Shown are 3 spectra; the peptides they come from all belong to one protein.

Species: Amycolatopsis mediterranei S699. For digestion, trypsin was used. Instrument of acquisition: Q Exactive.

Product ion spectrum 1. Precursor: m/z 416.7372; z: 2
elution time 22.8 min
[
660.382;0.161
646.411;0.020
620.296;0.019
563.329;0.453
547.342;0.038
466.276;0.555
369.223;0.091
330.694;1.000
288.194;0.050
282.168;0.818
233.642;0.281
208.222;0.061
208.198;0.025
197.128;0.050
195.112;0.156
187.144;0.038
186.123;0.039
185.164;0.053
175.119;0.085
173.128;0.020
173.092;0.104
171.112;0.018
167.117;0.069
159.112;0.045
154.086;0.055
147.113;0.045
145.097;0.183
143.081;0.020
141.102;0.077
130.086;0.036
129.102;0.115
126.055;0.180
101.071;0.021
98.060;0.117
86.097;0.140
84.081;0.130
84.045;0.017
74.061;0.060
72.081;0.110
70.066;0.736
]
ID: TAPPPPPR
Certainty: 0.99
Competing matches: nothing close
Fragment assignments: {"330.694": "y6 2+", "282.168": "y5 2+", "70.066": "imm(P)", "466.276": "y4", "563.329": "y5", "233.642": "y4 2+", "145.097": "a2", "660.382": "y6", "195.112": "int(PP)", "173.092": "b2", "369.223": "y3", "175.119": "y1", "167.117": "int(PP-CO)", "74.061": "a1"}

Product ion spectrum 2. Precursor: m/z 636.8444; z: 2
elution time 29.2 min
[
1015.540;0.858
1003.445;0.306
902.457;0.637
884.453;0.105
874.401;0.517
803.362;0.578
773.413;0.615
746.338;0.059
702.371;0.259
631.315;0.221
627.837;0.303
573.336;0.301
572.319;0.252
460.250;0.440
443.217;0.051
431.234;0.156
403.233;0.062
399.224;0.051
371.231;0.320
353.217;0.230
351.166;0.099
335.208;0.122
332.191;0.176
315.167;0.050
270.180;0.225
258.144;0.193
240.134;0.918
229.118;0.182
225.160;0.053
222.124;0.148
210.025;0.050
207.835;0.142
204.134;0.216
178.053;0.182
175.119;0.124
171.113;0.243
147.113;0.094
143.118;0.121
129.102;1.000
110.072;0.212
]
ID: EKLEAELGAQGK
Certainty: 0.99
Competing matches: nothing close
Fragment assignments: {"129.102": "y1-H2O", "240.134": "b2-H2O", "1015.540": "y10", "902.457": "y9", "773.413": "y8", "460.250": "y5", "371.231": "b3", "627.837": "precursor-H2O 2+", "573.336": "y6", "702.371": "y7", "572.319": "y11 2+", "353.217": "b3-H2O", "204.134": "y2", "258.144": "b2", "332.191": "y3", "884.453": "y9-H2O", "147.113": "y1", "403.233": "y4", "443.217": "y5-NH3", "315.167": "y3-NH3"}
Probable second peptide in the scan: GLVEAGDAEGAQR, 2+, precursor 636.81. Ions: b2 171.113, y1 175.119, b3 270.180, b4 399.224, y4 431.234, y6 631.315, y7 746.338, y8 803.362, y9 874.401, y10 1003.445

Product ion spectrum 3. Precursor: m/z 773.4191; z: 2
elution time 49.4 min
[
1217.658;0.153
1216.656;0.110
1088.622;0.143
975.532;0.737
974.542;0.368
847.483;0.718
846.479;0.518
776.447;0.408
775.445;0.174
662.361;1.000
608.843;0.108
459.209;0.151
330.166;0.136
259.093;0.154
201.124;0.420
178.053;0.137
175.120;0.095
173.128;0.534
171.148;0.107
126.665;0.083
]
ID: TVEELQALPVFSGR
Certainty: 0.99
Competing matches: nothing close
Fragment assignments: {"662.361": "y6", "173.128": "a2", "846.479": "y8", "201.124": "b2", "974.542": "y9", "775.445": "y7", "259.093": "int(EE)", "1217.658": "y11 13C", "459.209": "b4", "330.166": "b3", "1216.656": "y11", "608.843": "y11 2+", "175.120": "y1"}

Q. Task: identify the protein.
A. Ribonuclease D (RAM_13420, A0A9R0U7Z0).

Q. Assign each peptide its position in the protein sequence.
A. EKLEAELGAQGK (180-191), TAPPPPPR (204-211), TVEELQALPVFSGR (270-283).

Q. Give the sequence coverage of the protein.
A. 34 of 407 residues; coverage 8%.